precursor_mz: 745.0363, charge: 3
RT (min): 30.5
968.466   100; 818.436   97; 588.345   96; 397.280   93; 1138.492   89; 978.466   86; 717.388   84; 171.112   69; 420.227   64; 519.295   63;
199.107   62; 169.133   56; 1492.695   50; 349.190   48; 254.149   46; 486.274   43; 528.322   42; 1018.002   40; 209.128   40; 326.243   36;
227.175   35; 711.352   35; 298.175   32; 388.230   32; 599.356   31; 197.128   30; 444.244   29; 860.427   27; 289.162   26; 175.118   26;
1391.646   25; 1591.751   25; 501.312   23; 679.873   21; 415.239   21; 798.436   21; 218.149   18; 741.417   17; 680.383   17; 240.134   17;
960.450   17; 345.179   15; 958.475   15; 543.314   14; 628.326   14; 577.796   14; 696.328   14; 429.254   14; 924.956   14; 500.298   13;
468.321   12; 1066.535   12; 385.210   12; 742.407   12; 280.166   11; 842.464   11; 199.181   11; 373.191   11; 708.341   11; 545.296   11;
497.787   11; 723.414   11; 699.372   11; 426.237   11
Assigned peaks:
y1 175.118
y5 543.314
y7 741.417
y8 842.464
b4 519.295
b11 1391.646
b11(2+) 696.328
b12 1492.695
y7-H2O 723.414
b3-H2O 373.191
Call: FDKKVM[Oxidation]VLDFVTPTPLGTR and an iron(III) ion in place of three protons (+52.911 Da), position not fixed by the fragments (confidence 20%); alternatively GLFPREGSLARTC[Nethylmaleimide]SAQATSR (confidence 10%)
More than one sequence is compatible with the scan.
Measured neutral mass: 2232.087 Da

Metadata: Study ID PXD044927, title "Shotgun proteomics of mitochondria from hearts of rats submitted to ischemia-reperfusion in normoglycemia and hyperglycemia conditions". Taxonomy: Rattus norvegicus. The sample: material: cardiac mitochondria; treatment: ex vivo ischemia-reperfusion; medium: hyperglycemic Krebs-Henseleit buffer. Proteins were digested with trypsin. The spectra were recorded on Q Exactive HF.